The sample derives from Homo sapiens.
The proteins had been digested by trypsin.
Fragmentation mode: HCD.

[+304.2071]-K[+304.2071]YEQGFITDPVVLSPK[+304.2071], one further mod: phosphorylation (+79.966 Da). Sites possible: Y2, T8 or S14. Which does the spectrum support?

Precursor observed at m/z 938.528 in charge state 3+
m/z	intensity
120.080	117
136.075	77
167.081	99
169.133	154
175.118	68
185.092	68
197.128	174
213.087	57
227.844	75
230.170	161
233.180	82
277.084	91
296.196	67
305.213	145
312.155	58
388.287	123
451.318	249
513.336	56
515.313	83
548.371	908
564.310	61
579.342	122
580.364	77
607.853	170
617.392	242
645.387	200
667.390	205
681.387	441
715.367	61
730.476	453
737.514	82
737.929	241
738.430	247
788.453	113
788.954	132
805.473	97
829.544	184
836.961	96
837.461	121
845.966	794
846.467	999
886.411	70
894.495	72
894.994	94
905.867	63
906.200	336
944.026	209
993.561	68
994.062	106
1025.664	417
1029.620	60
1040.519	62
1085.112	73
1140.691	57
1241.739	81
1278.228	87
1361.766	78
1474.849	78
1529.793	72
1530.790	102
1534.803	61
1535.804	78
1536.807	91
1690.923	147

S14, not T8, is consistent with b9^2+ at 845.966, b11^2+ at 944.026 and b9 at 1690.923. b6^2+ at 681.387, b7^2+ at 737.929 and b9^2+ at 845.966 can be explained by S14 but not by Y2. site: S14 | peptide: [+304.2071]-K[+304.2071]YEQGFITDPVVLS[+79.9663]PK[+304.2071].

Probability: 99%
Peak identities: y1 (451.318); y2 (548.371); y3 (715.367); b1 (737.514); b3 (1029.620); b3^2+ (515.313); b4^2+ (579.342); b5^2+ (607.853); b6 (1361.766); b6^2+ (681.387); b7 (1474.849); b7^2+ (737.929); b8^2+ (788.453); b9 (1690.923); b9^2+ (845.966); b10^2+ (894.495); b11^2+ (944.026); b12^2+ (993.561); y3-98 (617.392); y4-98 (730.476); y5-98 (829.544); y7-98 (1025.664); y7-98^2+ (513.336); y8-98 (1140.691); y9-98 (1241.739); b9-18^2+ (836.961); prec-98^3+ (905.867); int(PV-28) (169.133); int(DP-28) (185.092); int(PV) (197.128); int(DP) (213.087); int(PVV) (296.196); int(DPV) (312.155); imm F (120.080); imm Y (136.075); whole tag (305.213); b7^2+ isotope (738.430); b8^2+ isotope (788.954); b9-18^2+ isotope (837.461); b9^2+ isotope (846.467); b10^2+ isotope (894.994); b12^2+ isotope (994.062)